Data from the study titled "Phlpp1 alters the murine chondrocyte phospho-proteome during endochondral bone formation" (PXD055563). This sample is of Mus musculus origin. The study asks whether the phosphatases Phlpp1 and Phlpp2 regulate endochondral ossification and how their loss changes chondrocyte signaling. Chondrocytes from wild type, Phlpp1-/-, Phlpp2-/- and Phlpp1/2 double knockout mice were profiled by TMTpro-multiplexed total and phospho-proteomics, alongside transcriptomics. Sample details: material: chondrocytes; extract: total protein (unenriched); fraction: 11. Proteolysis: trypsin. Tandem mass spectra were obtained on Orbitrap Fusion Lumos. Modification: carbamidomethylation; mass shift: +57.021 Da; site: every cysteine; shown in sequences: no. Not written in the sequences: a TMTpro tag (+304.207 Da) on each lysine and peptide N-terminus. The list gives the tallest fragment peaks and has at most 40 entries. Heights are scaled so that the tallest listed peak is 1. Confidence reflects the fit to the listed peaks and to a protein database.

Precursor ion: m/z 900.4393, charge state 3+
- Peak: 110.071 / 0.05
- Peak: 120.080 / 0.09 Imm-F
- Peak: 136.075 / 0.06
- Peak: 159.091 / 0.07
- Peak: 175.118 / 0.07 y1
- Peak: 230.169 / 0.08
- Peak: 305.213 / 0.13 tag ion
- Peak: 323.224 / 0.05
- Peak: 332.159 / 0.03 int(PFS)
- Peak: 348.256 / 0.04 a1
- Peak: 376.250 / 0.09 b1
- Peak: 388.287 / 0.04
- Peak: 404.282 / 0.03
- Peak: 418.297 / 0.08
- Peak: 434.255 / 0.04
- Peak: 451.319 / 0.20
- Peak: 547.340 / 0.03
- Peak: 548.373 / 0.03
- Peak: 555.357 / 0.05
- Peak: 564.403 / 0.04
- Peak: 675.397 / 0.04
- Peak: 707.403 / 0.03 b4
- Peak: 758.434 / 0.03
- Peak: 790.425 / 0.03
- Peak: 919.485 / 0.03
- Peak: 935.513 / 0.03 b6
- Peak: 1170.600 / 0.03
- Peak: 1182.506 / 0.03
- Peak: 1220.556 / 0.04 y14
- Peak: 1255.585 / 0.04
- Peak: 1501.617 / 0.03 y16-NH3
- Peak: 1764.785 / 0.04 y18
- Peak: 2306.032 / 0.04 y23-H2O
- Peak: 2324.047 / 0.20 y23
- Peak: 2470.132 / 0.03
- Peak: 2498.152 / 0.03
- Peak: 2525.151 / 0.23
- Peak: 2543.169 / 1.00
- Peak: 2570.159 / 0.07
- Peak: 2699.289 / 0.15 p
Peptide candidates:
1) APFSVEFVFESGSAATGGNQASGR with a sodium ion in place of a proton (+21.982 Da) (unlocalised) (prob. 0.40)
Observed mass: 2698.296 Da